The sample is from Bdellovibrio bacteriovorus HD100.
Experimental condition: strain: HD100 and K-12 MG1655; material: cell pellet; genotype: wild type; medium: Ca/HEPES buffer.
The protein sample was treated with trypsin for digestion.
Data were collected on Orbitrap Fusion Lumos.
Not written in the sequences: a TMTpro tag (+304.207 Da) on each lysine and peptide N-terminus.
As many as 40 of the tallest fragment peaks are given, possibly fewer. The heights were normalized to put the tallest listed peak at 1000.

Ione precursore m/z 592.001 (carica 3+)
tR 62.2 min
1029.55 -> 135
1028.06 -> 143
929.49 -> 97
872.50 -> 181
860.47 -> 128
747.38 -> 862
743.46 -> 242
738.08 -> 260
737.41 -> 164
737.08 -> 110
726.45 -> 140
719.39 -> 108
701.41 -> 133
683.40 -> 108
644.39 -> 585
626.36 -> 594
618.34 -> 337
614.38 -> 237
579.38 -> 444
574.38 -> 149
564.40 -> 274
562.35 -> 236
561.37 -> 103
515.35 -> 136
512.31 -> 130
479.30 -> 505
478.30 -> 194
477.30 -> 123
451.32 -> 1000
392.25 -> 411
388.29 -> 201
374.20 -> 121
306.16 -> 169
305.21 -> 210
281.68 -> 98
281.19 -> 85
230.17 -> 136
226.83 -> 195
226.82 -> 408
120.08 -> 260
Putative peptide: SPEELSTFQK
Reliability: 99%
Mods: only the fixed ones | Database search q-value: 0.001 | Protein match: Adenylate cyclase (cyaK, Q6MJX6) | Protein positions: 218-227 | Species: Bdellovibrio bacteriovorus
What each peak is:
1029.55 -> 135 <unassigned>
1028.06 -> 143 <unassigned>
929.49 -> 97 <b6-H2O>
872.50 -> 181 <unassigned>
860.47 -> 128 <b5>
747.38 -> 862 <b4>
743.46 -> 242 <unassigned>
738.08 -> 260 <unassigned>
737.41 -> 164 <unassigned>
737.08 -> 110 <unassigned>
726.45 -> 140 <y3>
719.39 -> 108 <a4>
701.41 -> 133 <unassigned>
683.40 -> 108 <unassigned>
644.39 -> 585 <unassigned>
626.36 -> 594 <unassigned>
618.34 -> 337 <b3>
614.38 -> 237 <unassigned>
579.38 -> 444 <y2>
574.38 -> 149 <unassigned>
564.40 -> 274 <unassigned>
562.35 -> 236 <y2-NH3>
561.37 -> 103 <y2-H2O>
515.35 -> 136 <unassigned>
512.31 -> 130 <unassigned>
479.30 -> 505 <unassigned>
478.30 -> 194 <unassigned>
477.30 -> 123 <unassigned>
451.32 -> 1000 <y1>
392.25 -> 411 <b1>
388.29 -> 201 <unassigned>
374.20 -> 121 <unassigned>
306.16 -> 169 <unassigned>
305.21 -> 210 <whole tag>
281.68 -> 98 <y2-NH3++>
281.19 -> 85 <unassigned>
230.17 -> 136 <unassigned>
226.83 -> 195 <unassigned>
226.82 -> 408 <unassigned>
120.08 -> 260 <F immonium>